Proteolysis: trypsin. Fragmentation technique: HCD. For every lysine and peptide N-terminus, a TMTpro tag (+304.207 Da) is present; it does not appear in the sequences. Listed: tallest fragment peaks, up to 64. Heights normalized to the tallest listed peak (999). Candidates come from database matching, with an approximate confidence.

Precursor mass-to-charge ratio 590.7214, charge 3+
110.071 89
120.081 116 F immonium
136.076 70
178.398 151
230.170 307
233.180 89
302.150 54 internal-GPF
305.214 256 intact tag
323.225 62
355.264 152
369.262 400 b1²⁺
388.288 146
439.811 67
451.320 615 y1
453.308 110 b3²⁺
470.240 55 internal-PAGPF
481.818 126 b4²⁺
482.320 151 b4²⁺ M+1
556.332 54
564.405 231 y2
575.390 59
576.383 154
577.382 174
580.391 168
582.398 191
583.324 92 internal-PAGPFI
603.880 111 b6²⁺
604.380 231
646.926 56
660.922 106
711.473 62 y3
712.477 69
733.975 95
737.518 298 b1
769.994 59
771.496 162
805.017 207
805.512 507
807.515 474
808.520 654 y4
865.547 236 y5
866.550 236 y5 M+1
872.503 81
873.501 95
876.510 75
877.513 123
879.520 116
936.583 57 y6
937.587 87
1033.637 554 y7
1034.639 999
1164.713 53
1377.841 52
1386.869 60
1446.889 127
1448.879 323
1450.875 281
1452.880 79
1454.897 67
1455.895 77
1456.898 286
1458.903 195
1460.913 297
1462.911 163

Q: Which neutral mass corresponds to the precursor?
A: 1769.142 Da, obtained as 3 × (m/z − 1.00728).

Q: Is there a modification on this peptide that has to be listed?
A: Negative.

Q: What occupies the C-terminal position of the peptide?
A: Lysine, written K.

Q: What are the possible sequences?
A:
* KPAGPFIK (prob. 0.99)

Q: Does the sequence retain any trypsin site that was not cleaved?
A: None were missed.

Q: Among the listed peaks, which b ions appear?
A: b1, b3, b4 and b6.

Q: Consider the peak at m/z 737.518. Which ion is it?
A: The peak at m/z 737.518 is b1: the first residue (K), charge 1+.

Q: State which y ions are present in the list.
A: y1, y2, y3, y4, y5, y6 and y7.